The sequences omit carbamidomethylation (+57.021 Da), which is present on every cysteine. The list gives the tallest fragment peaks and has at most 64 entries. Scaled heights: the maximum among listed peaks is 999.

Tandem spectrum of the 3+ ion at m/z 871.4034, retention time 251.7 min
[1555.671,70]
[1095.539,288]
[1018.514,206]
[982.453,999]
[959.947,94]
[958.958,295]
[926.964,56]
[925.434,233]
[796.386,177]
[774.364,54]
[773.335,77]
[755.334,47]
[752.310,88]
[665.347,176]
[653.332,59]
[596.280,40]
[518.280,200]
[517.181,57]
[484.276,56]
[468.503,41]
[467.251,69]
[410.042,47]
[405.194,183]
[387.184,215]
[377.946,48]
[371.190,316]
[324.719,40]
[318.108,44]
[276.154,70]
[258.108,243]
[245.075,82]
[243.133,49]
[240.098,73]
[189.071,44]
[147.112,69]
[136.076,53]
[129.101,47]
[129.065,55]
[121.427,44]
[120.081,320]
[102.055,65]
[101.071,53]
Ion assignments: 982.453 [y8]; 120.081 [immonium F]; 371.190 [b3]; 1095.539 [y9]; 258.108 [b2]; 925.434 [y7]; 387.184 [y3-H2O]; 518.280 [y4]; 405.194 [y3]; 796.386 [y6]; 665.347 [y5]; 245.075 [internal DE]; 773.335 [b6]; 240.098 [b2-H2O]; 276.154 [y2]; 467.251 [b4-NH3]; 147.112 [y1]; 102.055 [immonium E]; 484.276 [b4]; 101.071 [a1]; 243.133 [internal EL]; 129.101 [y1-H2O]; 755.334 [b6-H2O]; 318.108 [internal GEM]
Call: QELIECVANSDEQLGEMFLEEK selected as M+1
Assignment confidence: highly likely
Chemical formula: C110H175N27O42S2 | Theoretical neutral mass: 2610.1829 Da | Share of listed intensity explained: 75% | Protein match: Elongation factor G, mitochondrial (GFM1, Q96RP9) | Protein positions: 251-272 | Observed mass: 2611.188 Da (M+1 peak)

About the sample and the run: The material is from Homo sapiens. Sample conditions: fraction: 01. Protease for the digest: trypsin. Fragmentation technique: HCD.